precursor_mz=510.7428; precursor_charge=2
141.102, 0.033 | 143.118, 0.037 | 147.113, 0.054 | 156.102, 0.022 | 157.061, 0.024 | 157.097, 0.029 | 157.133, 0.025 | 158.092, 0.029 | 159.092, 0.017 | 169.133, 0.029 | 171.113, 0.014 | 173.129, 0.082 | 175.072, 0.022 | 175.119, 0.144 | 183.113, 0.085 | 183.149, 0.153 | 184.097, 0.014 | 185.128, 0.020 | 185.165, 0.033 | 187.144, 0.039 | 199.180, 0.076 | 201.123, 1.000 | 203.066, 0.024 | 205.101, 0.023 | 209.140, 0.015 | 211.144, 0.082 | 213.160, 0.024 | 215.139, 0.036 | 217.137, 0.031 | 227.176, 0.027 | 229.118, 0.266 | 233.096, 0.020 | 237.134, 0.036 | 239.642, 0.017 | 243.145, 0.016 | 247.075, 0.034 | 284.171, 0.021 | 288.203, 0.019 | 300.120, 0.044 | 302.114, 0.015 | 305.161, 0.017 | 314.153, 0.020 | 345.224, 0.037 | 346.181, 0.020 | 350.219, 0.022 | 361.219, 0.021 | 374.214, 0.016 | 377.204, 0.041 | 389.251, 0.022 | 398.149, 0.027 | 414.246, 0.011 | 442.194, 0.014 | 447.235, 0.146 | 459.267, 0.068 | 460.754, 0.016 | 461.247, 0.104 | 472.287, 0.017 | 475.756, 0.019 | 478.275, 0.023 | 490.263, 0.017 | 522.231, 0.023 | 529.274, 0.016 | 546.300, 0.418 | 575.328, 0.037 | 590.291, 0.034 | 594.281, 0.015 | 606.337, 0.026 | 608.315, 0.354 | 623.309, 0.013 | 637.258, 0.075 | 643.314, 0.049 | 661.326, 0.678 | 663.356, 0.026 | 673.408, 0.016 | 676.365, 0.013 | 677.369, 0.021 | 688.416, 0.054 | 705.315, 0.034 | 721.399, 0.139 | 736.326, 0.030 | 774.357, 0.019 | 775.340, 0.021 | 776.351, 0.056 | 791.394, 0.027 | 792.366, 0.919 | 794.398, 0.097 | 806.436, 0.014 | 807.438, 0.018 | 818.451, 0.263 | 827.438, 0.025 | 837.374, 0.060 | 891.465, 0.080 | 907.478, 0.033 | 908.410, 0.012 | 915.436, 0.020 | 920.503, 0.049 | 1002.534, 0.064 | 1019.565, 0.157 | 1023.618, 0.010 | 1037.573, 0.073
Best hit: DLMDSNGIR (prob. 99%)
Mods: none; Elemental formula: C40H69N13O16S; Monoisotopic mass: 1019.4706 Da; Cleavages seen: 7 of 8; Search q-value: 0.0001; Order not shown by the fragments: D1-L2
Assigned peaks: 143.118 internal GI-CO | 158.092 y1-NH3 | 171.113 internal GI | 175.072 internal DS-CO | 175.119 y1 | 201.123 a2 | 203.066 internal DS | 229.118 b2 | 247.075 internal MD | 288.203 y2 | 345.224 y3 | 459.267 y4 | 529.274 y5-NH3 | 546.300 y5 | 643.314 y6-H2O | 661.326 y6 | 774.357 y7-H2O | 775.340 y7-NH3 | 792.366 y7

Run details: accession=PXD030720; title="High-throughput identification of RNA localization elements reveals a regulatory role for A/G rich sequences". Organism of origin: Mus musculus. The sample: material: RNA pull-down eluate from differentiated neuronal cell lysate; extract: desthiobiotinylated RNA affinity purification. Protease used: trypsin. Run on Q Exactive HF. Fragment m/z values are singly charged equivalents where a charge could be assigned, and as recorded otherwise.